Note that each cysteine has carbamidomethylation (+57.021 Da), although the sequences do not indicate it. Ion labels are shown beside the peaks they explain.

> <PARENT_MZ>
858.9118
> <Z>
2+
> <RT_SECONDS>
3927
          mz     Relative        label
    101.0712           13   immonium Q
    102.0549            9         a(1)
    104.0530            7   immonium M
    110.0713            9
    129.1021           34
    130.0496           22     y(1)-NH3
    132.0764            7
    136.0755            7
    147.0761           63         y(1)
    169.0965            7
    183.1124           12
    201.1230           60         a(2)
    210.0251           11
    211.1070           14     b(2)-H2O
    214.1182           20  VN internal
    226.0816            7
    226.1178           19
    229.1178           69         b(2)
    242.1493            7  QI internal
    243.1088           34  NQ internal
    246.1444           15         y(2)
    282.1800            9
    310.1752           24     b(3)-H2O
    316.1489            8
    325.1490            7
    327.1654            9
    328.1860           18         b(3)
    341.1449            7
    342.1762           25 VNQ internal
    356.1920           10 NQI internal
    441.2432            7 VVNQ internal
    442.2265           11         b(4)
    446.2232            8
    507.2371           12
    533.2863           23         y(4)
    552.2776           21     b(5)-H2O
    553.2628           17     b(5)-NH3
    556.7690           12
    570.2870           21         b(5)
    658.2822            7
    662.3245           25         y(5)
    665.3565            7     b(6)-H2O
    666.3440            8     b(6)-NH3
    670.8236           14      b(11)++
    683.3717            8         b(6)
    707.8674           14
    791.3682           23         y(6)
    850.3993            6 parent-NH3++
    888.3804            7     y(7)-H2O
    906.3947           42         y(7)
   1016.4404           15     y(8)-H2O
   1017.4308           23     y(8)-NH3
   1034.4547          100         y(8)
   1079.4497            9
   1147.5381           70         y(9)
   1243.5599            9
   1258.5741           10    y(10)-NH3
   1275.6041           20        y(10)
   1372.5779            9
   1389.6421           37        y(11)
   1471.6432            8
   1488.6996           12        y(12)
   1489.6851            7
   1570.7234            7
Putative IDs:
1. EVVNQIQDEERMVQ	99%
Molecular formula: C70H117N21O27S | Calculated monoisotopic mass: 1715.8148 Da | Error: -3.4 ppm | Matched intensity: 78% | Bonds covered: 12 of 13 | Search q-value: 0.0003 | From protein: Endonuclease domain-containing 1 protein (ENDOD1, O94919) | Organism: Homo sapiens | Precursor neutral mass: 1715.809 Da

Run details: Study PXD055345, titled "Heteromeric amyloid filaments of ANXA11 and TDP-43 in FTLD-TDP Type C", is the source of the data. Derived from Homo sapiens. Conditions of this sample: material: prefrontal cortex, sarkosyl-insoluble filament extract; clinical group: FTLD-TDP type C; extract: sarkosyl-insoluble, chymotrypsin digest; fraction: 1. Digestion: chymotrypsin. Instrument = Q Exactive Plus; fragmentation = HCD.